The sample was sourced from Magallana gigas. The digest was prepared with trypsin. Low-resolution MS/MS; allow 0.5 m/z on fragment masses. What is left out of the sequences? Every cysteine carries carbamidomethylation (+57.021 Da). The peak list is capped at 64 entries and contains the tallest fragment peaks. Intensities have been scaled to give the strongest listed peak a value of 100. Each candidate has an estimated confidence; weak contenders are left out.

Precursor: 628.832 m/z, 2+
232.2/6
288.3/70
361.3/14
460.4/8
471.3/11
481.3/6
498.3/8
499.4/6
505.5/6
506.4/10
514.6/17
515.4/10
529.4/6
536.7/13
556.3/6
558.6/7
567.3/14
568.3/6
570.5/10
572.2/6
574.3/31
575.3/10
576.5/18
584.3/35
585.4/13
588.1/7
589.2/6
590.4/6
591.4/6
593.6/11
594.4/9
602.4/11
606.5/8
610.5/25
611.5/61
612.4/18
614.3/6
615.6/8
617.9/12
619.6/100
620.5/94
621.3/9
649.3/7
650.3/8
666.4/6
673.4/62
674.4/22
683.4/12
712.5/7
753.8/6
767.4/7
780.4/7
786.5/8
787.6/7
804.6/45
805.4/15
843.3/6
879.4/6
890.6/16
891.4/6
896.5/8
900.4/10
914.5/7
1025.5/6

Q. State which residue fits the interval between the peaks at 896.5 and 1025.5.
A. Peak-to-peak difference 129.0; matches glutamate (E), residue mass 129.0.

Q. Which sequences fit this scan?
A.
1. IDQNIVNVEGR [confident]

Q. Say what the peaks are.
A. y2 232.2; y3 361.3; y4 460.4; y5 574.3; y6 673.4; y7 786.5; y8 900.4; b4 471.3; b5 584.3; b6 683.4; b8 896.5; b9 1025.5; b5-NH3 567.3; b6-NH3 666.4; b7-NH3 780.4; b8-NH3 879.4; parent-H2O++ 619.6; b5-NH3 M+1 568.3; y5 M+1 575.3; b5 M+1 585.4; y6 M+1 674.4

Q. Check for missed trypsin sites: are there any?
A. Zero.

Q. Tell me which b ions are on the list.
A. b4, b5, b6, b8 and b9.

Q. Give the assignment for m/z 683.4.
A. The ion at m/z 683.4 is b6, corresponding to the first 6 residues (IDQNIV), charge 1+.